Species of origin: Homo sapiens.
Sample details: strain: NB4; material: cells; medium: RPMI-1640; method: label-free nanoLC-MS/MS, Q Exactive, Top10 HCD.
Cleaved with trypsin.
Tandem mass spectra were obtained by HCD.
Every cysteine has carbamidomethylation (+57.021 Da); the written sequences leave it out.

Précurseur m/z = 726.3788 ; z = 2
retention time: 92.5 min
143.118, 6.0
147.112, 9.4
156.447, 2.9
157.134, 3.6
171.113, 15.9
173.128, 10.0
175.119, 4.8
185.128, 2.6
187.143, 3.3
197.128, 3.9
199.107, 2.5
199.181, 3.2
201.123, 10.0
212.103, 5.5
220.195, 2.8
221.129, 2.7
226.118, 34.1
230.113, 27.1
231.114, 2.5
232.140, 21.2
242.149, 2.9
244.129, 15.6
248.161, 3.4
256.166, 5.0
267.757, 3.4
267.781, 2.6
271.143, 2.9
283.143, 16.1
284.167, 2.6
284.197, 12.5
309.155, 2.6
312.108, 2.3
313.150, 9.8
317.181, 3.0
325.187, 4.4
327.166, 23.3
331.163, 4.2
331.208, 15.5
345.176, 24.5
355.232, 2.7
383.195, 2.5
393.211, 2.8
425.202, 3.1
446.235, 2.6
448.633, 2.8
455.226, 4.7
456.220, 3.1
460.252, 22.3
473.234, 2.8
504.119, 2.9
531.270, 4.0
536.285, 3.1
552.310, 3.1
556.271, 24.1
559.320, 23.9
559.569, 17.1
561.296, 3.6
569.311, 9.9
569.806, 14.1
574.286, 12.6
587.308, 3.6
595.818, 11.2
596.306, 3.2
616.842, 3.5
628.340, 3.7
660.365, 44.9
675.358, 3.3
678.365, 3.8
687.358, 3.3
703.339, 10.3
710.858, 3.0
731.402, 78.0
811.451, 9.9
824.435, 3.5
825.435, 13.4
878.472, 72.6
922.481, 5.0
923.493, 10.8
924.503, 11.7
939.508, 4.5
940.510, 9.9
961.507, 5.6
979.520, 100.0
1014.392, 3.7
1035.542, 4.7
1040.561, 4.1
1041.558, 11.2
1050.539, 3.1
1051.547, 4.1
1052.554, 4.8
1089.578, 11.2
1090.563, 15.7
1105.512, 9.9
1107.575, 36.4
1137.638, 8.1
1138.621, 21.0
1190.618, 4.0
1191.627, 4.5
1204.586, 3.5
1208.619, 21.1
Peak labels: 979.520 y9; 731.402 y7; 878.472 y8; 660.365 y6; 1107.575 y10; 226.118 b2-H2O; 230.113 int. TQ; 345.176 b3; 556.271 b5-H2O; 559.320 y5; 327.166 b3-H2O; 460.252 y4; 232.140 y2; 1208.619 y11; 244.129 b2; 331.208 y3; 574.286 b5; 703.339 b6-H2O; 201.123 int. TV; 173.128 int. TV-CO; 313.150 int. TQT-H2O; 961.507 y9-H2O; 212.103 int. TQ-H2O; 175.119 y1; 455.226 b4-H2O; 1191.627 y11-H2O M+1; 331.163 int. TQT; 1190.618 y11-H2O; 596.306 y11-NH3²⁺; 317.181 a3; 473.234 b4; 231.114 int. TQ M+1
Potential peptides:
- [Carbamyl]-SLTQTFATVEVGR (confidence 0.99)
PTMs: carbamylation on the N-terminus
Molecular formula: C62H102N18O22
Precursor mass error: +1.0 ppm
Protein: Deoxynucleotidyltransferase terminal-interacting protein 2 (DNTTIP2, Q5QJE6)
Organism: Homo sapiens
Order taken from the database: S1-L2